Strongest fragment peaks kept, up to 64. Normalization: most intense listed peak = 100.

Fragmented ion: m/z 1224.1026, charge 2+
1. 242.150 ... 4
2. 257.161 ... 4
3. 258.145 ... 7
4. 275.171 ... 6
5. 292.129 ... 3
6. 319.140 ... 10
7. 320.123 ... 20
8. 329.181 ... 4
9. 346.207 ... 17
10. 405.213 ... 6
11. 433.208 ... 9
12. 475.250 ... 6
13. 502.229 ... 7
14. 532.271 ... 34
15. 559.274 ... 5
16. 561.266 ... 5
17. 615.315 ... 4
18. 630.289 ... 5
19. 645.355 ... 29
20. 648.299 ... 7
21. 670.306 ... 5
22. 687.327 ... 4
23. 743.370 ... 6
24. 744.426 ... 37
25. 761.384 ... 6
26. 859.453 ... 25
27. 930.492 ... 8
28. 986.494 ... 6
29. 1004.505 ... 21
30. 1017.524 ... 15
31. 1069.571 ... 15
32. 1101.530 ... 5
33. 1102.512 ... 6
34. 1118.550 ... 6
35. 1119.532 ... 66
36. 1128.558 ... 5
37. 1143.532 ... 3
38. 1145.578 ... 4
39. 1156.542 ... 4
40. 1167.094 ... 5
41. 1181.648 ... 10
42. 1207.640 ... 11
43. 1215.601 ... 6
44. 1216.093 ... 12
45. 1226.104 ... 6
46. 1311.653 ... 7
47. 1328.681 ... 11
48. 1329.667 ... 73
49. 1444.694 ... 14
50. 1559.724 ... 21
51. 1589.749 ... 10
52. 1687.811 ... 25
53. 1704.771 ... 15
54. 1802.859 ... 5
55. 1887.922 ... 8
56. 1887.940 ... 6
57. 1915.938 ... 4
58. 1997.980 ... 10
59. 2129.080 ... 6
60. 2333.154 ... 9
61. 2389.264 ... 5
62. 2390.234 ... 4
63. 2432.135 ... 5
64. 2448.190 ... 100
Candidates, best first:
1. NGFIQSLKDDPSQSAN(+0.98)VLGEAQK - 99%
Molecular formula: C104H167N29O39 | Calculated monoisotopic mass: 2446.1976 Da | Error: -2.8 ppm | Cleavages seen: 18 of 22 | Protein: Immunoglobulin G-binding protein A (spa, P38507) | Position in protein: 62-84 | Precursor neutral mass: 2446.191 Da | Order not shown by the fragments: G2-F3, I4-Q5, S6-L7, Q22-K23
Matched peaks:
m/z 275.171: y2
m/z 346.207: y3
m/z 475.250: y4
m/z 532.271: y5
m/z 645.355: y6
m/z 744.426: y7
m/z 859.453: y8
m/z 930.492: y9
m/z 1017.524: y10
m/z 1145.578: y11
m/z 1329.667: y13
m/z 1444.694: y14
m/z 1559.724: y15
m/z 1687.811: y16
m/z 1887.922: y18
m/z 2129.080: y20
m/z 2333.154: y22
m/z 1167.094: y22^2+
m/z 319.140: b3
m/z 1118.550: b10
m/z 1215.601: b11
m/z 1802.859: b17
m/z 1915.938: b18
m/z 257.161: y2-H2O
m/z 258.145: y2-NH3
m/z 329.181: y3-NH3
m/z 1128.558: y11-NH3
m/z 1311.653: y13-H2O
m/z 1997.980: y19-H2O
m/z 630.289: b6-NH3
m/z 743.370: b7-NH3
m/z 986.494: b9-NH3
m/z 1101.530: b10-NH3
m/z 1887.940: a18
m/z 242.150: int IQ

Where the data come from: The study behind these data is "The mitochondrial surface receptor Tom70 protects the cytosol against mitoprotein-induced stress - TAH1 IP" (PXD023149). The sample comes from Saccharomyces cerevisiae. The sample: material: cell lysate; extract: GFP-Trap immunoprecipitate. Proteins were cut into peptides with trypsin. The peptides were measured on Q Exactive HF. Fragment m/z values are singly charged equivalents where a charge could be assigned, and as recorded otherwise.